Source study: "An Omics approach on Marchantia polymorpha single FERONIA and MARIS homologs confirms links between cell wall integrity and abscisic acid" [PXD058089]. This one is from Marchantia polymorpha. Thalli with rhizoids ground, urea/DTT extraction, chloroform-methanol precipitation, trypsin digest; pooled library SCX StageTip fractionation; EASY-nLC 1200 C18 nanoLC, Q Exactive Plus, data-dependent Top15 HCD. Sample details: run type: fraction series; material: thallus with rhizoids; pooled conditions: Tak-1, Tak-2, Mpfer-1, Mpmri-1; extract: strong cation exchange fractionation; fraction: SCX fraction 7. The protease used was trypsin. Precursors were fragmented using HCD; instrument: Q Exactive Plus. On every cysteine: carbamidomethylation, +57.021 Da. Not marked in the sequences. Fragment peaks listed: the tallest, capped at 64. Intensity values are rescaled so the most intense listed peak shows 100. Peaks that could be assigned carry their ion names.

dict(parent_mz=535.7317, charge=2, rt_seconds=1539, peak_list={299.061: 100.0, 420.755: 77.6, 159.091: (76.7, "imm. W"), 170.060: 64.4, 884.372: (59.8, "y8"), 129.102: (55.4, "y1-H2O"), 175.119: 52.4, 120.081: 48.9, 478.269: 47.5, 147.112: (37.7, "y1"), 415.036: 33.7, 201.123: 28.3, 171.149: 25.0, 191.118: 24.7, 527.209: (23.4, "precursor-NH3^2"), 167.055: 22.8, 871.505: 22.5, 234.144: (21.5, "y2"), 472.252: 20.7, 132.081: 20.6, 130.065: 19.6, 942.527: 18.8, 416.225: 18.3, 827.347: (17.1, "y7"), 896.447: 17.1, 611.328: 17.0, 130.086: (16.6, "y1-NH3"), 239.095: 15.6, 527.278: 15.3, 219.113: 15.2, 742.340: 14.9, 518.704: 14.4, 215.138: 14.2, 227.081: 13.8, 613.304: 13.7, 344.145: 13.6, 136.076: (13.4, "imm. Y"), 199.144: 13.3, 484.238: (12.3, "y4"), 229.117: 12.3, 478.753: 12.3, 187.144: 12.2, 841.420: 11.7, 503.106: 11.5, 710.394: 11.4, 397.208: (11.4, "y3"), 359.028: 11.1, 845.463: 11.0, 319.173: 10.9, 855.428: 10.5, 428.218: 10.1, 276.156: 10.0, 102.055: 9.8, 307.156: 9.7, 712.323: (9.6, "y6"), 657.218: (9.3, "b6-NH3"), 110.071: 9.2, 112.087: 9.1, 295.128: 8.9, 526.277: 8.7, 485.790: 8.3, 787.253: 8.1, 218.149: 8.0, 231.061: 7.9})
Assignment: WGDNNSYSK
Estimated confidence: confident
Other candidates: n/a
PTMs: none | Formula: C46H63N13O17 | Calculated mass: 1069.4465 Da | Mass error: +2.2 ppm | Matched intensity: 26% | Bonds covered: 7 of 8 | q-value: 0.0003 | Residues whose order the peaks leave open: none